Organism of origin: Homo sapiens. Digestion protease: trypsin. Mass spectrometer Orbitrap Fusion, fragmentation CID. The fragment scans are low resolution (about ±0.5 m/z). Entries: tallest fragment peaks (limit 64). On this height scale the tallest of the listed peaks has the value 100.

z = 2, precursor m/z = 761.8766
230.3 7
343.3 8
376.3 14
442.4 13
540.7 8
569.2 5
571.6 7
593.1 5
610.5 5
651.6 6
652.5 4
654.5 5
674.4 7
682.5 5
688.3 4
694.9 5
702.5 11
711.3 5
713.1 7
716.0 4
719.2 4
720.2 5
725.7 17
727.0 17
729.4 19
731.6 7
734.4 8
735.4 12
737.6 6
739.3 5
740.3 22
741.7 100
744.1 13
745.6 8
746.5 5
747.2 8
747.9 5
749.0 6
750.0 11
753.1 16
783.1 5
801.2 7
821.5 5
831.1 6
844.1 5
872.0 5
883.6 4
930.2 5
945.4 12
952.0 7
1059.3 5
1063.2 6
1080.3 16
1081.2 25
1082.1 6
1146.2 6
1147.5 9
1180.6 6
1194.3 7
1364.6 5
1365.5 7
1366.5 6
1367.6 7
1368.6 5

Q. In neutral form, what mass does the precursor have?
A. The expression (m/z − 1.00728) × 2 evaluates to 1521.739 Da.

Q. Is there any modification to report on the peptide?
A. Yes. Modification(s): a TMT 6/10/11-plex tag on the N-terminus and carbamidomethylation on C8.

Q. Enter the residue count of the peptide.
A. Number of residues: 10.

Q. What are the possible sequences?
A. [+229.1629]-VLEMVEEC[+57.0215]ER
Est. probability: 0.99

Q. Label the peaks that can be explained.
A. 753.1 = precursor-H2O(2+) | 442.4 = b2 | 702.5 = b4 | 571.6 = b3 | 674.4 = a4 | 821.5 = y6

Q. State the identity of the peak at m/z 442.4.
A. m/z 442.4 is identified as b2, representing the first 2 residues (VL), charge 1+.

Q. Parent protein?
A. Tuftelin-interacting protein 11 (TFIP11, Q9UBB9), residues 376 to 385.

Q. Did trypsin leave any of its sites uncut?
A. No.